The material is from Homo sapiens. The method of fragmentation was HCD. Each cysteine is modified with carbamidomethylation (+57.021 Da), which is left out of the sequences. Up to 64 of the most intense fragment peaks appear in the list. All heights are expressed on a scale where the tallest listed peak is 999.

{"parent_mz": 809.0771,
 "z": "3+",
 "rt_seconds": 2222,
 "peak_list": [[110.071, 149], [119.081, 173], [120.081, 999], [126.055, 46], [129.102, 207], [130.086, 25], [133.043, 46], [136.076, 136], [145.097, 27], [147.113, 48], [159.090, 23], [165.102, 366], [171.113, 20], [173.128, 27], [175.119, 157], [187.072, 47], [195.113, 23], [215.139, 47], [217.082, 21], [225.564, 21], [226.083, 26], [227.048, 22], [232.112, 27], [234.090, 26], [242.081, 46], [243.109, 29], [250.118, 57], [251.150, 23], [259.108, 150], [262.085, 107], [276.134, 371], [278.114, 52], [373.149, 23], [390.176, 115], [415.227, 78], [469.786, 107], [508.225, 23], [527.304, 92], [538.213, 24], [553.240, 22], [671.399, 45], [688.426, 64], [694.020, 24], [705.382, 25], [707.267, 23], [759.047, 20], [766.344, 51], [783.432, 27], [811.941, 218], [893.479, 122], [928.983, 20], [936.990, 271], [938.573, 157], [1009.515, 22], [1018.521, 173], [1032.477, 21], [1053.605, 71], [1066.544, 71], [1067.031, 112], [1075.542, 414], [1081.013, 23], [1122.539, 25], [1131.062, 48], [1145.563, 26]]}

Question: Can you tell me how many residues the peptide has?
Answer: Peptide length = 20 residues.

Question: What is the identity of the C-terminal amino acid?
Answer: Arginine, R.

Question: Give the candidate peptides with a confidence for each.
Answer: FQNYSYGGVIQDDHIPFLRR
Match confidence: 0.99
Close rivals: n/a

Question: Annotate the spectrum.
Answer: 110.071 [imm H], 120.081 [imm F], 136.076 [imm Y], 175.119 [y1], 243.109 [int(QN)], 250.118 [int(NY-CO)], 251.150 [int(HI)], 259.108 [b2-NH3], 276.134 [b2], 278.114 [int(NY)], 373.149 [b3-NH3], 390.176 [b3], 469.786 [y7++], 527.304 [y8++], 553.240 [b4], 671.399 [y5-NH3], 688.426 [y5], 705.382 [y11++], 783.432 [y13++], 811.941 [y14++], 893.479 [y15++], 936.990 [y16++], 938.573 [y7], 1009.515 [y17-H2O++], 1018.521 [y17++], 1053.605 [y8], 1066.544 [y18-H2O++], 1067.031 [y18-NH3++], 1075.542 [y18++], 1131.062 [y19-NH3++]

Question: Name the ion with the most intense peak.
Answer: The identity of the m/z 120.081 peak is imm F: the immonium ion of phenylalanine.

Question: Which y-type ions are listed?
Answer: y1, y5, y7, y8, y11, y13, y14, y15, y16, y17 and y18.

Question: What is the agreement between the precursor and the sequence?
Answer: Calculated m/z 809.0731 implies an error of +4.9 ppm.